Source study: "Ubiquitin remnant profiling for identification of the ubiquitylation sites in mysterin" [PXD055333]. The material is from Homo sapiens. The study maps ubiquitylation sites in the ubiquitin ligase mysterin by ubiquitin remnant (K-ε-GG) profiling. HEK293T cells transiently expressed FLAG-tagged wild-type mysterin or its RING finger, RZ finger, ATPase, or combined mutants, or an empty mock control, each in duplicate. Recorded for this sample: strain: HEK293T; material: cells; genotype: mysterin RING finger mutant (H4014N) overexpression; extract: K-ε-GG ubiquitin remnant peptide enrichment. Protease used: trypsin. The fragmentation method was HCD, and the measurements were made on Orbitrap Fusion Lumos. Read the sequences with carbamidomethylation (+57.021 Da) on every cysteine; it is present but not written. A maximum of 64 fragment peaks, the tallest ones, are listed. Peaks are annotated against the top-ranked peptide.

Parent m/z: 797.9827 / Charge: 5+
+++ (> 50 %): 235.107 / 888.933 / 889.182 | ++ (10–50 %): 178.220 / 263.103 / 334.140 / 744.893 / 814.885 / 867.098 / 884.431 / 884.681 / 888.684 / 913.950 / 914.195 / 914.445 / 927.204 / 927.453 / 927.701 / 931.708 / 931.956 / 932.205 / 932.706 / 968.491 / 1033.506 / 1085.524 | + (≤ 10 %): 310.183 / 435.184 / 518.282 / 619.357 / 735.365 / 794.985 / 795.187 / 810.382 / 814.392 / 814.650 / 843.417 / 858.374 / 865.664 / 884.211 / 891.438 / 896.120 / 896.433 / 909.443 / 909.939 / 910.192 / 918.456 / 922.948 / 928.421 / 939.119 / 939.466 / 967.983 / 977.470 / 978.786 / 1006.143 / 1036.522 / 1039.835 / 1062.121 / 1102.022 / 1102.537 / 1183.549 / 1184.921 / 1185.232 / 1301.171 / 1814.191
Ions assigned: 619.357: y5+, 310.183: y5++, 744.893: y13++, 918.456: y16++ +TMD, 967.983: y17++ +V, 1033.506: y18++ +M, 1102.022: y19++ +H, 867.098: y22+++ +PGK(+114.04), 896.120: y23+++ +S, 1006.143: y26+++ +SDQ, 1039.835: y27+++ +T, 1085.524: y28+++ +H, 263.103: b2+ +DF, 334.140: b3+ +A, 435.184: b4+ +T, 909.443: y16-H2O++, 909.939: y16-NH3++, 1183.549: b21-NH3++, 235.107: a2+, 968.491: y17++ isotope
Peptide call: DFATPSLHTSDQSPGK(+114.04)HMVTMDGVREEDLAPFSLR
Match confidence: 90%
PTMs: a diglycine remnant of ubiquitin on K16
Formula: C170H265N49O58S2
Calculated monoisotopic mass: 3984.8734 Da
Intensity explained: 25%
Cleavages seen: 14 of 34
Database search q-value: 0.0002
Organism: Homo sapiens
Stretches of unproven order: D1-F2, P5-L7, S10-Q12, P14-K16, T20-D22, G23-A30, P31-R35